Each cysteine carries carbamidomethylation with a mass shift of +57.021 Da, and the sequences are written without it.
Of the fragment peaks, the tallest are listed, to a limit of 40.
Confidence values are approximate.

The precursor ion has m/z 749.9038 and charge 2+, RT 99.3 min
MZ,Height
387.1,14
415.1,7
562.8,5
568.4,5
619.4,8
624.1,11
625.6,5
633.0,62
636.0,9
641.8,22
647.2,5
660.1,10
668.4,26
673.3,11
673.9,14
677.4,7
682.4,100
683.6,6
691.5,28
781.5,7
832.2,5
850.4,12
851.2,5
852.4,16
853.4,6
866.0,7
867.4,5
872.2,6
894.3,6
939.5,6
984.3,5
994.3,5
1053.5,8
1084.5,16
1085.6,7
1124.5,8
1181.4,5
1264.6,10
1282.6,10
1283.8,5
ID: DLWPRIASNAGTVV [very high]
Modified residues: none; Error: -0.6 ppm; Bonds covered: 11 of 13; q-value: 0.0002; Protein: Large ribosomal subunit protein uL14A (rpl2301, P0CT60); Residues: 126-139; Taxon: Schizosaccharomyces pombe; Order taken from the database: D1-L2, P4-R5
Ion assignments:
mz,ion
682.4,b13-H2O^2
633.0,b12-H2O^2
691.5,b13^2
668.4,b5
641.8,b12^2
852.4,b7
1084.5,y11
387.1,a3
1282.6,b12
1264.6,b12-H2O
636.0,y12^2
1053.5,b9
1124.5,b10
781.5,b6
1085.6,y11 13C
415.1,b3
853.4,b7 13C
939.5,b8
647.2,y7
1283.8,b12 13C
1181.4,b11

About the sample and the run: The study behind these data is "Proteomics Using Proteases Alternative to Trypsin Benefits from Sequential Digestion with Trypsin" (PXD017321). Sampled organism(s): Schizosaccharomyces pombe OY26. Sample details: strain: oy26; material: whole cell lysate; extract: in-gel digest with AspN. The proteins had been digested by Asp-N. Instrument used: LTQ Orbitrap Elite. Fragmentation used: CID. Expect fragment mass errors of up to 0.5 m/z.